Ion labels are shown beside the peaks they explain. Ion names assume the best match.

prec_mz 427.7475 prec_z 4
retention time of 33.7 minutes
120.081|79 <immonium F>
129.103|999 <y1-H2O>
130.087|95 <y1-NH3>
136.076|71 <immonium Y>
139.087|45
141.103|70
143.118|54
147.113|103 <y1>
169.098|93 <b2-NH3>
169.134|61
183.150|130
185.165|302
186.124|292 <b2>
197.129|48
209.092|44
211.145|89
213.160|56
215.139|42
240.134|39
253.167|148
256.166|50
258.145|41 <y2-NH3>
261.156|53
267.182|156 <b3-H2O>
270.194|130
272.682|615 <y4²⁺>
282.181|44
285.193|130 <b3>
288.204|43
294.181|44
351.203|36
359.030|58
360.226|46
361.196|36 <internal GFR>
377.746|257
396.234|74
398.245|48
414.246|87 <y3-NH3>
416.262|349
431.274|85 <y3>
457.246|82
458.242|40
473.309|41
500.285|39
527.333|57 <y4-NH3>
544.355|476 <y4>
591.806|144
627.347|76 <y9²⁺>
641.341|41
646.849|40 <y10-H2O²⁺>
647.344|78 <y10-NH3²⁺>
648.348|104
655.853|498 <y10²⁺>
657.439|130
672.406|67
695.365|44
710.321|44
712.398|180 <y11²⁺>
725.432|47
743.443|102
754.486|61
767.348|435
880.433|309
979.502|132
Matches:
1) GKVLGFRYQDLRQK (confident)
Modified residues: none
Chemical formula: C77H126N24O20
Theoretical neutral mass: 1706.9580 Da
Precursor error: +1.7 ppm
Neutral mass: 1706.961 Da
Order taken from the database: G1-K2, F6-D10, R12-Q13

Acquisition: Organism of origin: Homo sapiens. The proteins had been digested by trypsin. For these spectra the fragmentation method was HCD.